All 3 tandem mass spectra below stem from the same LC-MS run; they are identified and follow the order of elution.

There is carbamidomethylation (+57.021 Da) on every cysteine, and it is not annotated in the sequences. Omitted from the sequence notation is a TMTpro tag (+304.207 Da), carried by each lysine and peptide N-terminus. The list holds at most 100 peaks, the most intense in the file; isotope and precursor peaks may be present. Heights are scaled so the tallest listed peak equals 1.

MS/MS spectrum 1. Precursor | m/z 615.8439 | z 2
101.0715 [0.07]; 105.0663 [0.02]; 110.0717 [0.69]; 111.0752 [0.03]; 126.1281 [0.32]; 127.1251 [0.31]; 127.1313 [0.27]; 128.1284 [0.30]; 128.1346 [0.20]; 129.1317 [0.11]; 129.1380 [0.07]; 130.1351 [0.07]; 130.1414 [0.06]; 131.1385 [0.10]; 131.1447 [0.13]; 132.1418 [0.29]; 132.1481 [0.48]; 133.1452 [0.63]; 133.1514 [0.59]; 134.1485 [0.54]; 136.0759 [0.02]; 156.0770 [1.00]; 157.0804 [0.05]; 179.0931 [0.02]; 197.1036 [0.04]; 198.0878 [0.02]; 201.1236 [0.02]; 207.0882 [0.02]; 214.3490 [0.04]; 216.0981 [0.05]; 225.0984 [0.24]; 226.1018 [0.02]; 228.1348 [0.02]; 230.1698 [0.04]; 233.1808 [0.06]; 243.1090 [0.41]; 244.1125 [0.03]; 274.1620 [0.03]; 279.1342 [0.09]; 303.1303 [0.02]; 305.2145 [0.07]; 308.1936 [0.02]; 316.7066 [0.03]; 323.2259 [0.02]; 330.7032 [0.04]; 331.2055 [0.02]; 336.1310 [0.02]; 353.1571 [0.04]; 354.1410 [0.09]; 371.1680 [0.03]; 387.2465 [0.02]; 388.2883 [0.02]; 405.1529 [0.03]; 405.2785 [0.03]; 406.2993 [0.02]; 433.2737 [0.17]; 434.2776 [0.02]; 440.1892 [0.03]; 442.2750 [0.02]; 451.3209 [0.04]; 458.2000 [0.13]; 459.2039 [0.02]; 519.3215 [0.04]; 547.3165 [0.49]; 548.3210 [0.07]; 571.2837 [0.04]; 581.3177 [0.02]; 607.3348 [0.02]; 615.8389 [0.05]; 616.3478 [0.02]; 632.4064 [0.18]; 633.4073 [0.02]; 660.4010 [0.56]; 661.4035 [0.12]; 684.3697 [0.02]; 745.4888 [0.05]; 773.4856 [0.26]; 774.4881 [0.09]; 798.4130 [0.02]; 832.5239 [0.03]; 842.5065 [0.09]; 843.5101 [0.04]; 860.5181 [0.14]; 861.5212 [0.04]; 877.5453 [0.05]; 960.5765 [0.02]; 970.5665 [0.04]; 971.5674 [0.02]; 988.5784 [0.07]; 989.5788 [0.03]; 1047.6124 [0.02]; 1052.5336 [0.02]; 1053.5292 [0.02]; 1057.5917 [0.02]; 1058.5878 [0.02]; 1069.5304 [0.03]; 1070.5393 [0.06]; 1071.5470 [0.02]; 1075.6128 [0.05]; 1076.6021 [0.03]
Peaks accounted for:
156.0770	y1
243.1090	y2
371.1680	y3
458.2000	y4
571.2837	y5
684.3697	y6
798.4130	y7
433.2737	b1
547.3165	b2
660.4010	b3
773.4856	b4
860.5181	b5
988.5784	b6
1075.6128	b7
225.0984	y2-H2O
353.1571	y3-H2O
354.1410	y3-NH3
440.1892	y4-H2O
842.5065	b5-H2O
970.5665	b6-H2O
1057.5917	b7-H2O
1058.5878	b7-NH3
405.2785	a1
519.3215	a2
632.4064	a3
745.4888	a4
832.5239	a5
960.5765	a6
1047.6124	a7
607.3348	parent-NH3(2+)
615.8389	parent(2+)
198.0878	SQ-H2O internal
201.1236	LS internal
216.0981	SQ internal
228.1348	NL internal
303.1303	SQS internal
101.0715	imm. Q
110.0717	imm. H
305.2145	intact tag
126.1281	reporter ion
127.1251	reporter ion
127.1313	reporter ion
128.1284	reporter ion
128.1346	reporter ion
129.1317	reporter ion
129.1380	reporter ion
130.1351	reporter ion
130.1414	reporter ion
131.1385	reporter ion
131.1447	reporter ion
132.1418	reporter ion
132.1481	reporter ion
133.1452	reporter ion
133.1514	reporter ion
134.1485	reporter ion
111.0752	imm. H iso1
157.0804	y1 iso1
226.1018	y2-H2O iso1
244.1125	y2 iso1
434.2776	b1 iso1
459.2039	y4 iso1
548.3210	b2 iso1
633.4073	a3 iso1
661.4035	b3 iso1
774.4881	b4 iso1
843.5101	b5-H2O iso1
861.5212	b5 iso1
971.5674	b6-H2O iso1
989.5788	b6 iso1
Possible peptides:
1. QNLLSQSH | 99%
Share of listed intensity explained: 92%; Source protein: Spectrin beta chain, non-erythrocytic 1 (SPTBN1, Q01082); Residues whose order the peaks leave open: none

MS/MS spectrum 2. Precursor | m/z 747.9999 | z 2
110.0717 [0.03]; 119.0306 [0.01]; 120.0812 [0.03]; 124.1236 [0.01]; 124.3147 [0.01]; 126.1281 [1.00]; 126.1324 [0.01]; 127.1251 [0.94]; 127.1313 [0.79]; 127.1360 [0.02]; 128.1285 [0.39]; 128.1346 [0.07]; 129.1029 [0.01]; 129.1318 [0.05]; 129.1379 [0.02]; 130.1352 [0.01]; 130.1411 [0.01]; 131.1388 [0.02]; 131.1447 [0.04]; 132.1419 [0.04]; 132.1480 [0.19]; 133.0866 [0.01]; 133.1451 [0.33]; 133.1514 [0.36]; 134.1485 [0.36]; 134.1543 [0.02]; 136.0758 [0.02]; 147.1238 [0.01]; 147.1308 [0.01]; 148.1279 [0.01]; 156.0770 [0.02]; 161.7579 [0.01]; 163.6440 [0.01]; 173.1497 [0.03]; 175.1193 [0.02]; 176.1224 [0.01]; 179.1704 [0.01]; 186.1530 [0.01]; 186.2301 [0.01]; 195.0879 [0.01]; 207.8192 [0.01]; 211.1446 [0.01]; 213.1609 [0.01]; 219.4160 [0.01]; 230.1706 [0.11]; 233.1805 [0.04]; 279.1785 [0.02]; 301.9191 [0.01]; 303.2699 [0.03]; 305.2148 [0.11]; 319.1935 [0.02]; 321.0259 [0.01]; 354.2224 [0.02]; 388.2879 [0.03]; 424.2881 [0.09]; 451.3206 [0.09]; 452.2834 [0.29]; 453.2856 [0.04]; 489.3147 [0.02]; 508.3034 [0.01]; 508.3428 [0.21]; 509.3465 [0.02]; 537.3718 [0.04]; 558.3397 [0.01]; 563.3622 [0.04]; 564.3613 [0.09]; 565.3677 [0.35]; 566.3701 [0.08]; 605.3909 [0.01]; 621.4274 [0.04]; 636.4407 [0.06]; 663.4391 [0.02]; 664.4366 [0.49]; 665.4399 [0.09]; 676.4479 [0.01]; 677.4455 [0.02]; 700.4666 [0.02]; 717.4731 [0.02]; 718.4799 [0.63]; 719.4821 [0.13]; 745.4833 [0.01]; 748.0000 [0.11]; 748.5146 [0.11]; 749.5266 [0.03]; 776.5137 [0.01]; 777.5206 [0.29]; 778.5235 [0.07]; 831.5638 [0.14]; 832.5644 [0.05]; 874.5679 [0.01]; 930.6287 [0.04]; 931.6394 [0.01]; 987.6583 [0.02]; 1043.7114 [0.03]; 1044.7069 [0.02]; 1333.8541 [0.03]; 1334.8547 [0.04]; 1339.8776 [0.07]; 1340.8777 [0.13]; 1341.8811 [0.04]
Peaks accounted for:
451.3206	y1
508.3428	y2
621.4274	y3
718.4799	y4
831.5638	y5
930.6287	y6
1043.7114	y7
452.2834	b1
565.3677	b2
664.4366	b3
777.5206	b4
874.5679	b5
987.6583	b6
700.4666	y4-H2O
424.2881	a1
537.3718	a2
636.4407	a3
749.5266	a4
748.0000	parent(2+)
211.1446	LP internal
213.1609	LV internal
120.0812	imm. F
305.2148	intact tag
126.1281	reporter ion
126.1324	reporter ion
127.1251	reporter ion
127.1313	reporter ion
127.1360	reporter ion
128.1285	reporter ion
128.1346	reporter ion
129.1318	reporter ion
129.1379	reporter ion
130.1352	reporter ion
130.1411	reporter ion
131.1388	reporter ion
131.1447	reporter ion
132.1419	reporter ion
132.1480	reporter ion
133.1451	reporter ion
133.1514	reporter ion
134.1485	reporter ion
134.1543	reporter ion
453.2856	b1 iso1
509.3465	y2 iso1
566.3701	b2 iso1
665.4399	b3 iso1
719.4821	y4 iso1
778.5235	b4 iso1
832.5644	y5 iso1
931.6394	y6 iso1
1044.7069	y7 iso1
Possible peptides:
1. FLVLPLGK | 99%
Share of listed intensity explained: 87%; Source protein: Coronin-1A (CORO1A, P31146); Residues whose order the peaks leave open: none

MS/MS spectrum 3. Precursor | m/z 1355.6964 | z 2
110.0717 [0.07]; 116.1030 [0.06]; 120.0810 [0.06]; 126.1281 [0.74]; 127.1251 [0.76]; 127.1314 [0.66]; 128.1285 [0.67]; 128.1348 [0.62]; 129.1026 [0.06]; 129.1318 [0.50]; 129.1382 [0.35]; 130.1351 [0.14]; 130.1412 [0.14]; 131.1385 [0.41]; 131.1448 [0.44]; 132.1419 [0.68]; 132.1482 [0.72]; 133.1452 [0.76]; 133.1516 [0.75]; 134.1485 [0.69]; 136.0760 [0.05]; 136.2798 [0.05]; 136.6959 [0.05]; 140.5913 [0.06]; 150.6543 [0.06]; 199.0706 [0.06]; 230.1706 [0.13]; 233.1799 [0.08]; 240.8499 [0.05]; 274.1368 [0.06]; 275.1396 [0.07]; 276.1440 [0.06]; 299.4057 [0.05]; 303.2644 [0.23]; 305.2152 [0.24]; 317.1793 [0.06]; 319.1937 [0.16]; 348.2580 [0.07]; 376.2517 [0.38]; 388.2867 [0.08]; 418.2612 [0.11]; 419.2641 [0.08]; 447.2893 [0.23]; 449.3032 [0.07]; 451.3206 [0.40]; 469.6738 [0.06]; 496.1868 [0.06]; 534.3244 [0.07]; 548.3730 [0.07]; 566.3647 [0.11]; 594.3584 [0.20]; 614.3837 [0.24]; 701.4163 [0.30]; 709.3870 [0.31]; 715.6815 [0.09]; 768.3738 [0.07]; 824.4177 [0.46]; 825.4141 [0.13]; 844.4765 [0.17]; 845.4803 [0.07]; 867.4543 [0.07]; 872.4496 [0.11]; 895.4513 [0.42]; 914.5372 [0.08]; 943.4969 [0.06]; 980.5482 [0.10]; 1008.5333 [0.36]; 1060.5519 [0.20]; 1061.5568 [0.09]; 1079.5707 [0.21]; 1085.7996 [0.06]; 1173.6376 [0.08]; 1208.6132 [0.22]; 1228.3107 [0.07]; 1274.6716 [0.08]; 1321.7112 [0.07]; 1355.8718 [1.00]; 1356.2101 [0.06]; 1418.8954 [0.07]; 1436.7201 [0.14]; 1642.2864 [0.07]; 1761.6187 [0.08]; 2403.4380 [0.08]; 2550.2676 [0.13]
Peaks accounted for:
451.3206	y1
614.3837	y2
701.4163	y3
844.4765	y4
1060.5519	y6
1173.6376	y7
1274.6716	y8
376.2517	b1
447.2893	b2
594.3584	b3
709.3870	b4
824.4177	b5
895.4513	b6
1008.5333	b7
1079.5707	b8
1208.6132	b9
1321.7112	b10
1436.7201	b11
348.2580	a1
566.3647	a3
867.4543	a6
120.0810	imm. F
136.0760	imm. Y
305.2152	intact tag
126.1281	reporter ion
127.1251	reporter ion
127.1314	reporter ion
128.1285	reporter ion
128.1348	reporter ion
129.1318	reporter ion
129.1382	reporter ion
130.1351	reporter ion
130.1412	reporter ion
131.1385	reporter ion
131.1448	reporter ion
132.1419	reporter ion
132.1482	reporter ion
133.1452	reporter ion
133.1516	reporter ion
134.1485	reporter ion
825.4141	b5 iso1
845.4803	y4 iso1
1061.5568	y6 iso1
Possible peptides:
1. AAFDDAIAELDTLSEE[Methyl]SYK | 90%
Share of listed intensity explained: 78%; Source protein: 14-3-3 protein epsilon (YWHAE, P62258); Residues whose order the peaks leave open: S14-E15

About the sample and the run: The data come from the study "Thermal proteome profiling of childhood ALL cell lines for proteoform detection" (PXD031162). organism=Homo sapiens. Thermal proteome profiling of 20 childhood B cell precursor acute lymphoblastic leukemia cell lines was used to detect functional proteoform groups from peptide melting curves and to link proteoform thermal stability to drug sensitivity. Each TMTpro 16-plex set combines eight heating temperatures (41–63 °C) of two cell lines and was deeply fractionated by HiRIEF before LC-MS/MS. Experimental condition: material: cells; health: childhood B cell precursor acute lymphoblastic leukemia; extract: soluble protein after heat treatment; fraction: 55. Proteolytic enzyme: trypsin. The peptide ions were fragmented by HCD; the mass spectrometer was Q Exactive HF.